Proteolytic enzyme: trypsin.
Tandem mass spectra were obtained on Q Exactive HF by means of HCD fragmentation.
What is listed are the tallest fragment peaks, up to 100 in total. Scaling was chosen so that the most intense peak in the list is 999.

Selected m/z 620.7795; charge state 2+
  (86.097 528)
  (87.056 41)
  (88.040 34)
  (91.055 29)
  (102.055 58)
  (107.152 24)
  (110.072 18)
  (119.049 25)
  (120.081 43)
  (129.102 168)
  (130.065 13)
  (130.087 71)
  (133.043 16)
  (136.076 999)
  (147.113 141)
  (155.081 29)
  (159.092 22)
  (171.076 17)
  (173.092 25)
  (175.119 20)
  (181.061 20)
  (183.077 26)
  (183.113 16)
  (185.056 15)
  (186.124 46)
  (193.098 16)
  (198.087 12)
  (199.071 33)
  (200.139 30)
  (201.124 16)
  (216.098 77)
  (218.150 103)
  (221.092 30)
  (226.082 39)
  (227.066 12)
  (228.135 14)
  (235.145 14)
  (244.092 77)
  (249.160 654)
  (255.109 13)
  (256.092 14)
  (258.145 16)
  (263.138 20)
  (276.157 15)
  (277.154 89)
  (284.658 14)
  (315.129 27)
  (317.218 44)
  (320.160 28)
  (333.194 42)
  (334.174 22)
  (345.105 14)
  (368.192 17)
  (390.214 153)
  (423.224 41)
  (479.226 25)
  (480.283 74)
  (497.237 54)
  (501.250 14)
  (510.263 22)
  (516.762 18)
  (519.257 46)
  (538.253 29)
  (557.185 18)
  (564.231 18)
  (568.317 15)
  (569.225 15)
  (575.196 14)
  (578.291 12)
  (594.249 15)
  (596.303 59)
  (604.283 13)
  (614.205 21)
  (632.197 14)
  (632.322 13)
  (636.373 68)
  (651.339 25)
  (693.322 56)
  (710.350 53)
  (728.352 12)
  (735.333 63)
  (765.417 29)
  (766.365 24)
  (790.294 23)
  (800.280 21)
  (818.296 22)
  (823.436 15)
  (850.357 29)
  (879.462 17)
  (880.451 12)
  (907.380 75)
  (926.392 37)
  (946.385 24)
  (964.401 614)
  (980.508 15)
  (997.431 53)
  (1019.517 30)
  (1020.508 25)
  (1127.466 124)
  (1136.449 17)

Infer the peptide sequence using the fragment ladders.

The precursor ion at m/z 620.7795 carries charge 2+, so its neutral mass is 1239.544 Da.

Here is the y series, read from the C-terminus and starting from water plus a proton (19.018):
y1 147.113: +128.095 = K
y2 333.194: +186.081 = W
y3 390.214: +57.020 = G
y4 519.257: +129.043 = E
y6 735.333: +216.076 = perhaps D + T, or E + S (order unknown)
y7 850.357: +115.024 = D
y8 907.380: +57.023 = G
y9 964.401: +57.021 = G
y10 1127.466: +163.065 = Y
From the final y ion to the full peptide (MH+): 113.09 = L/I

b-ion series, N-terminus onward, starting at 1.007 (a proton):
b2 277.154: +276.147 = perhaps L/I + Y (order unknown)
b3 334.174: +57.020 = G

Reading, N- to C-terminus: LYGGD<216.076>EGWK (unresolved stretches are given as masses). Any L could be I.

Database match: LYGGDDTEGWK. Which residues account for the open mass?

216.076 = DT (calculated 216.075)
The whole peptide comes to 1239.541 Da, against 1239.544 measured.

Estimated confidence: 99%
Fragment matches:
  147.113 y1+
  333.194 y2+
  390.214 y3+
  519.257 y4+
  735.333 y6+
  850.357 y7+
  907.380 y8+
  964.401 y9+
  1127.466 y10+
  564.231 y10++
  277.154 b2+
  334.174 b3+
  129.102 y1-H2O+
  130.087 y1-NH3+
  501.250 y4-H2O+
  946.385 y9-H2O+
  249.160 a2+
  193.098 int. YG-CO
  221.092 int. YG
  345.105 int. GGDD
  86.097 imm L/I
  88.040 imm D
  102.055 imm E
  136.076 imm Y
  159.092 imm W
Likely interfering peptide: NEAC(+57.02)DLDFEK (2+), giving b2+ 244.092, y2+ 276.157, b3+ 315.129, y3+ 423.224, y4+ 538.253, y5+ 651.339, y6+ 766.365, b7+ 818.296, y7+ 926.392, y8+ 997.431